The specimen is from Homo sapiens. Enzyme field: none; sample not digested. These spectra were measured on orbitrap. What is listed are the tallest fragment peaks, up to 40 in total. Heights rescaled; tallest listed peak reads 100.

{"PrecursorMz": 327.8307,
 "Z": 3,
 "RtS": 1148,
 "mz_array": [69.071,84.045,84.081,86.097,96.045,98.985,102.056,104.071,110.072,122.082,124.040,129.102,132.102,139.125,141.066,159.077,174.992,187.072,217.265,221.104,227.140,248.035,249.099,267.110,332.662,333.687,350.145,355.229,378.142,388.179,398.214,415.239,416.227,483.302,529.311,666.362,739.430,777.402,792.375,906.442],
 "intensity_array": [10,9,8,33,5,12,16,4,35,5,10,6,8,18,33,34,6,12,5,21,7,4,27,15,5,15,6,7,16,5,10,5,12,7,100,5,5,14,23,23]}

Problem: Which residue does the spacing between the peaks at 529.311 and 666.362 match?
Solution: Spacing 137.051 -> histidine (H), residue mass 137.059.

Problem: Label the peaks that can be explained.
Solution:
- 84.045: immonium E-H2O
- 86.097: immonium L/I
- 102.056: immonium E
- 110.072: immonium H
- 132.102: y1
- 159.077: a2
- 187.072: b2
- 249.099: internal EH-H2O
- 267.110: internal EH
- 333.687: y6(2+)
- 398.214: y7(2+)
- 529.311: y5
- 666.362: y6
- 777.402: y7-H2O
- 906.442: y8-H2O

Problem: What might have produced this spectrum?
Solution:
- GEEHPRGSI, probability 0.99